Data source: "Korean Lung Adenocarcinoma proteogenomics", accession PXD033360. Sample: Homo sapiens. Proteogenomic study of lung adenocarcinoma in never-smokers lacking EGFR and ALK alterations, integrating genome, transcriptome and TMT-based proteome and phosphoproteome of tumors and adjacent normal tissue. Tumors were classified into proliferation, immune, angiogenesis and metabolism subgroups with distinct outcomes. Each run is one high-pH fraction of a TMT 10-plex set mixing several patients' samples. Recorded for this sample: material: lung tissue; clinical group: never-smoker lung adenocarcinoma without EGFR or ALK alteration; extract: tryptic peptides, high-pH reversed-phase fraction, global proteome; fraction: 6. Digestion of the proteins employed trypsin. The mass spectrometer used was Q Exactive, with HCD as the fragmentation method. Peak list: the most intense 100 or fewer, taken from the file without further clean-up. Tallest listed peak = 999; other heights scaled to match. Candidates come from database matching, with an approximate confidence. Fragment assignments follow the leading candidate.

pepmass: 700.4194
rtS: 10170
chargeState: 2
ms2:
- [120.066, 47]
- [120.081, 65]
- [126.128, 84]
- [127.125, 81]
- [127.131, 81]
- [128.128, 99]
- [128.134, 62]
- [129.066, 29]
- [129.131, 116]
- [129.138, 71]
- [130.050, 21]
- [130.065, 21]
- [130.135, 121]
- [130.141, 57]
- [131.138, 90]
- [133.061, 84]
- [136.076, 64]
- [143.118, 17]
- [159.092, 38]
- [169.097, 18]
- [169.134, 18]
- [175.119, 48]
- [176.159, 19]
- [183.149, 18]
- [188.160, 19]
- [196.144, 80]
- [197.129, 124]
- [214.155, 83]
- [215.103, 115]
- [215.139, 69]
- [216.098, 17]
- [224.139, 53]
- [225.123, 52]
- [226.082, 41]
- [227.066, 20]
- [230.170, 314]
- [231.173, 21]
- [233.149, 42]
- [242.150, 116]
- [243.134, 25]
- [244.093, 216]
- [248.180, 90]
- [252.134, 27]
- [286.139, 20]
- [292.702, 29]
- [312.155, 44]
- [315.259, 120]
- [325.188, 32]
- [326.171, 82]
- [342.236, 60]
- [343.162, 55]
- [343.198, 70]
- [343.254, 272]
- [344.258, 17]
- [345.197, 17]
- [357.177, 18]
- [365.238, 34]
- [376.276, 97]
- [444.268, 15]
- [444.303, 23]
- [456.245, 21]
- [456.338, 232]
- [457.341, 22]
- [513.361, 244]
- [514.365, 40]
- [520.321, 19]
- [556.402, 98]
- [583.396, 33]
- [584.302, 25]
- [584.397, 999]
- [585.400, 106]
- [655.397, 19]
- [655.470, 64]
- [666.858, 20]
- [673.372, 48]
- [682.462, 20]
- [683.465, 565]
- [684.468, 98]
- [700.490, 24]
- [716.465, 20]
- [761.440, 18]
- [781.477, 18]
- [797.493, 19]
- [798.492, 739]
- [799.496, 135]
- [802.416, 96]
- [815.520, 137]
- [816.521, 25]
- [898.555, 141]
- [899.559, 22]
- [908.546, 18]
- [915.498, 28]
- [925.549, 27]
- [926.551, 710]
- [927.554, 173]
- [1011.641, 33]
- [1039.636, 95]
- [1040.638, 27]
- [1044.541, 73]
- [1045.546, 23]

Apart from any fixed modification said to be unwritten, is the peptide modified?
Yes. Modification entry: a TMT 6/10/11-plex tag on the N-terminus.

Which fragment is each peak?
120.066 -> y1 | 233.149 -> y2 | 343.254 -> b1 | 456.338 -> b2 | 513.361 -> b3 | 584.397 -> b4 | 683.465 -> b5 | 798.492 -> b6 | 926.551 -> b7 | 1039.636 -> b8 | 215.139 -> y2-H2O | 343.198 -> y3-H2O | 908.546 -> b7-H2O | 315.259 -> a1 | 556.402 -> a4 | 655.470 -> a5 | 898.555 -> a7 | 1011.641 -> a8 | 129.066 -> internal GA | 214.155 -> internal QI-CO | 215.103 -> internal VD | 216.098 -> internal DQ-CO | 242.150 -> internal QI | 244.093 -> internal DQ | 286.139 -> internal AVD | 343.162 -> internal VDQ | 357.177 -> internal DQI | 456.245 -> internal VDQI | 230.170 -> intact tag | 126.128 -> tag reporter | 127.125 -> tag reporter | 127.131 -> tag reporter | 128.128 -> tag reporter | 128.134 -> tag reporter | 129.131 -> tag reporter | 129.138 -> tag reporter | 130.135 -> tag reporter | 130.141 -> tag reporter | 131.138 -> tag reporter | 231.173 -> intact tag isotope | 344.258 -> b1 isotope | 457.341 -> b2 isotope | 514.365 -> b3 isotope | 585.400 -> b4 isotope | 684.468 -> b5 isotope | 799.496 -> b6 isotope | 899.559 -> a7 isotope | 927.554 -> b7 isotope | 1040.638 -> b8 isotope

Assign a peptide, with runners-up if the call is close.
(tmt)-IIGAVDQIQLT
Certainty: secure

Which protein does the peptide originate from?
Caveolae-associated protein 1 (CAVIN1, Q6NZI2), residues 61 to 71.

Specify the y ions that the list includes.
y1 and y2.

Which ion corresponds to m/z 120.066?
m/z 120.066 corresponds to y1, i.e. the last residue (T), charge 1+.